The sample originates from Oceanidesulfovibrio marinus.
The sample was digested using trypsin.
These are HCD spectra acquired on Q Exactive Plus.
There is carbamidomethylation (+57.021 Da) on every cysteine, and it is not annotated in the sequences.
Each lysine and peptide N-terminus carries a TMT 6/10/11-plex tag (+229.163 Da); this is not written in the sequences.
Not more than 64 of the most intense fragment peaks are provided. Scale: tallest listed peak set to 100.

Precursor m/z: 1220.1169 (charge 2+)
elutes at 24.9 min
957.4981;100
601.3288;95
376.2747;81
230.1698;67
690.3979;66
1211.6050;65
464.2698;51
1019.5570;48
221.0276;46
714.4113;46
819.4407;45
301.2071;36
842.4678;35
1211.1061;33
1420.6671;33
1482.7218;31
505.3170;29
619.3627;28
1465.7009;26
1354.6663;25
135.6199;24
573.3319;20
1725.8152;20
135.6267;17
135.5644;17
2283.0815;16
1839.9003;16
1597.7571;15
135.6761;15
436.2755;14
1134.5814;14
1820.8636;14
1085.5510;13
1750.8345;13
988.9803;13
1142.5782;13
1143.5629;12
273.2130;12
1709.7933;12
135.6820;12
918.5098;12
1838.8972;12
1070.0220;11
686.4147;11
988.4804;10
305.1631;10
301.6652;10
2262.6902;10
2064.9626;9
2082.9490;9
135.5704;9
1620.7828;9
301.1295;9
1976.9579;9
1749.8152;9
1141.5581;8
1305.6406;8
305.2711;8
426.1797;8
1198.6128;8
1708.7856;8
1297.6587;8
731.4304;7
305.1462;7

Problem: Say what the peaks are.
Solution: 376.2747 = y1+, 505.3170 = y2+, 619.3627 = y3+, 690.3979 = y4+, 819.4407 = y5+, 918.5098 = y6+, 1019.5570 = y7+, 1134.5814 = y8+, 1354.6663 = y10+, 1482.7218 = y11+, 1597.7571 = y12+, 1725.8152 = y13+, 1838.8972 = y14+, 988.4804 = y15++, 1070.0220 = y16++, 301.2071 = b1+, 464.2698 = b2+, 601.3288 = b3+, 714.4113 = b4+, 842.4678 = b5+, 957.4981 = b6+, 1085.5510 = b7+, 1142.5782 = b8+, 1305.6406 = b9+, 1420.6671 = b10+, 1620.7828 = b12+, 1749.8152 = b13+, 1820.8636 = b14+, 1465.7009 = y11-NH3+, 1708.7856 = y13-NH3+, 273.2130 = a1+, 436.2755 = a2+, 573.3319 = a3+, 686.4147 = a4+, 1211.1061 = precursor-H2O++, 1211.6050 = precursor-NH3++, 301.1295 = internal-YH, 230.1698 = intact tag, 988.9803 = y15++ iso1, 1709.7933 = y13-NH3+ iso1, 1839.9003 = y14+ iso1

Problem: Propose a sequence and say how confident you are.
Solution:
1) AYHLQDQGYDTVEANEK | 99%